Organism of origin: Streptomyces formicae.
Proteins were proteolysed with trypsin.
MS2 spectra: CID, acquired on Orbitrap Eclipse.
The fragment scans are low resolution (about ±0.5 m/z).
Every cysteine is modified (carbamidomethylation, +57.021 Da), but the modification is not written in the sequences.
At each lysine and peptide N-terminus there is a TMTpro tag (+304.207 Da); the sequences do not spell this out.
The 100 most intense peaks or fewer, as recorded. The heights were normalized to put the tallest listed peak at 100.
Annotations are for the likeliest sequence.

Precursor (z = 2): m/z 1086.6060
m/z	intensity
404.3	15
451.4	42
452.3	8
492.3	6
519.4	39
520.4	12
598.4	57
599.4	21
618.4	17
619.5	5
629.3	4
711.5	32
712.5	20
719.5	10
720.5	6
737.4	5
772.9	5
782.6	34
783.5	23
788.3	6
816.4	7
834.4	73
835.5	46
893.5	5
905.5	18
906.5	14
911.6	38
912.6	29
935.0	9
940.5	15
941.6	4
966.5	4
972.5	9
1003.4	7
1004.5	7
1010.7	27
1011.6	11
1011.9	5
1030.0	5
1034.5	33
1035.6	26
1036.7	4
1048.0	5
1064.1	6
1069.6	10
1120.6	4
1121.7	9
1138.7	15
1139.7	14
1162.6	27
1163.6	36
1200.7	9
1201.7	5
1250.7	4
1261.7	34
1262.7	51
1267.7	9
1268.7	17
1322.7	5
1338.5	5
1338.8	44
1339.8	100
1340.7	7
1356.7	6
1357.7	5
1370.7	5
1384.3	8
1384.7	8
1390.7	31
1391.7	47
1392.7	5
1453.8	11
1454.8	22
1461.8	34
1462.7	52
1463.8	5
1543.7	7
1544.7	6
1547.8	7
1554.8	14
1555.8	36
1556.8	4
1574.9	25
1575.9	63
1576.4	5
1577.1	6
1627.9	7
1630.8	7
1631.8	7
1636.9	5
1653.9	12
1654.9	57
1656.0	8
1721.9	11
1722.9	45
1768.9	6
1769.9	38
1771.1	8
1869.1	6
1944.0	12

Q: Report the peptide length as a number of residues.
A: A total of 14 residues.

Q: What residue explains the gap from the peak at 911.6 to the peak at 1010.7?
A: They sit 99.1 apart, and that matches valine (V) (residue mass 99.1).

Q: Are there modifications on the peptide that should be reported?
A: No, none.

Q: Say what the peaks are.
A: b1 404.3, y1 451.4, y1 isotope 452.3, b2 519.4, b2 isotope 520.4, y2 598.4, y2 isotope 599.4, b3 618.4, b3 isotope 619.5, y3 711.5, b4 719.5, b4 isotope 720.5, y4 782.6, b5-H2O 816.4, b5 834.4, b5 isotope 835.5, y5-H2O 893.5, b6 905.5, y5 911.6, y6 1010.7, y6 isotope 1011.6, b7 1034.5, b7 isotope 1035.6, y7-H2O 1120.6, y7-NH3 1121.7, y7 1138.7, b8 1162.6, y8-NH3 1250.7, b9 1261.7, y8 1267.7, y9 1338.8, b10 1390.7, y10 1453.8, b11 1461.8, y11 1554.8, b12 1574.9, y12-NH3 1636.9, y12 1653.9, b13 1721.9, y13 1768.9

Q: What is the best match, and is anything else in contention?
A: VDVTDAEQVEALFK (secure)

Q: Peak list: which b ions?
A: b1, b2, b3, b4, b5, b6, b7, b8, b9, b10, b11, b12 and b13.